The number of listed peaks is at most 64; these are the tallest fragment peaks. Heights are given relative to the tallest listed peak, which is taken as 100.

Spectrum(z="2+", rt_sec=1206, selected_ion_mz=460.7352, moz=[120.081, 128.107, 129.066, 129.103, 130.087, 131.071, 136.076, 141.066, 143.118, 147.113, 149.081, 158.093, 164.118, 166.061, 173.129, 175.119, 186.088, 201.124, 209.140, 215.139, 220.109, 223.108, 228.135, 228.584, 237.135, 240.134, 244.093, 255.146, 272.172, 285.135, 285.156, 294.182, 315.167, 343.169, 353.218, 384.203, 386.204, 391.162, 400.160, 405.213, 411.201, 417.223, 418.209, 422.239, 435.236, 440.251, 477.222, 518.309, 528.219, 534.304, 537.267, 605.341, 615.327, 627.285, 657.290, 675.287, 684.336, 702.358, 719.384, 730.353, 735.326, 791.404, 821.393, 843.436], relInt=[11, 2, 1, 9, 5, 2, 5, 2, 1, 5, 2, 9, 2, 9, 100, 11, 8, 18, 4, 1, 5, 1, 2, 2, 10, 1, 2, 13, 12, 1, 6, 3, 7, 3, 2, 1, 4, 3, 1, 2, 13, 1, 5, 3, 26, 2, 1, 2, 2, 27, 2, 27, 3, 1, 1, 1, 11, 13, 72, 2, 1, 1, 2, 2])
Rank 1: VHFDQFK, fairly confident, 90%
Formula: C44H61N11O11
Calculated monoisotopic mass: 919.4552 Da
Precursor error: +0.7 ppm
Source protein: Ninein (NIN, Q8N4C6)
Order taken from the database: none
Fragment assignments: 147.113 = y1, 294.182 = y2, 422.239 = y3, 537.267 = y4, 684.336 = y5, 821.393 = y6, 411.201 = y6^2, 237.135 = b2, 384.203 = b3, 627.285 = b5, 129.103 = y1-H2O, 130.087 = y1-NH3, 405.213 = y3-NH3, 209.140 = a2, 120.081 = immonium F
Likely interfering peptide: SLNAVYPR (2+), giving 175.119 = y1, 201.124 = b2, 272.172 = y2, 315.167 = b3, 386.204 = b4, 435.236 = y3, 534.304 = y4, 605.341 = y5, 719.384 = y6

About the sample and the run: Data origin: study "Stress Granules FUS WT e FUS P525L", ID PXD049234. The biological material was derived from Homo sapiens. Sample conditions: material: stress granule immunoprecipitate; genotype: FUS wild type; treatment: anti-GFP pull-down (GFP-G3BP1); stress: sodium arsenite 0.5 mM. The peptides come from proteins digested with trypsin. Data were collected with HCD fragmentation on Orbitrap Exploris 480.